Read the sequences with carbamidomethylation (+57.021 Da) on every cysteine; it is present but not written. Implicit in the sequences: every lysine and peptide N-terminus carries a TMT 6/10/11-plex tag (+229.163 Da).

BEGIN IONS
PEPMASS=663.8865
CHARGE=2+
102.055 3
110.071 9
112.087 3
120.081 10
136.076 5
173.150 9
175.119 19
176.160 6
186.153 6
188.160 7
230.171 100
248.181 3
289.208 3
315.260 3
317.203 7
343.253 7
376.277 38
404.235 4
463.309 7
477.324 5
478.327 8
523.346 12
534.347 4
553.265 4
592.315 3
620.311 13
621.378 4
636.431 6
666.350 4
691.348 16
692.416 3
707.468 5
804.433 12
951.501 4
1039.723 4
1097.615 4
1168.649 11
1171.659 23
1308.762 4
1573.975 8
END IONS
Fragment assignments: [(376.277, "y1 +K"), (523.346, "y2 +F"), (636.431, "y3 +L"), (707.468, "y4 +A"), (317.203, "b1 +S"), (404.235, "b2 +S"), (620.311, "b4 +SE"), (691.348, "b5 +A"), (804.433, "b6 +L"), (951.501, "b7 +F"), (289.208, "a1"), (592.315, "a4"), (102.055, "Imm-E"), (120.081, "Imm-F"), (230.171, "cleaved tag")]
Candidate peptides: {"SSSEALFK": "very strong"}
Modified residues: only the fixed ones; Chemical formula: C54[13C]8H101N11[15N]2O18; Calculated mass: 1325.7597 Da; Error: -0.9 ppm; Cleavages seen: 6 of 7; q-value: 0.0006; Protein: Protein AF-9 (MLLT3, P42568); Taxon: Homo sapiens; Neutral mass: 1325.758 Da; Residues whose order the peaks leave open: S3-E4

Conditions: The sample was obtained from Homo sapiens. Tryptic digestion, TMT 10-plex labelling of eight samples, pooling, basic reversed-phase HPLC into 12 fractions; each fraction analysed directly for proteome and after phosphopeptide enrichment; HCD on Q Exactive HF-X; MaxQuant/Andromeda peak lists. Experimental condition: strain: iPSC line with NKX2-1 GFP and SFTPC tdTomato reporters; material: iPSC-derived alveolar epithelial type 2 cells; genotype: doxycycline-inducible KRAS G12D in AAVS1; extract: whole proteome; tmt mix: doxycycline vs vehicle. Proteolytic enzyme: trypsin. Instrument for these spectra: Q Exactive HF-X. The software merged each recognised isotope cluster into one peak at charge 1.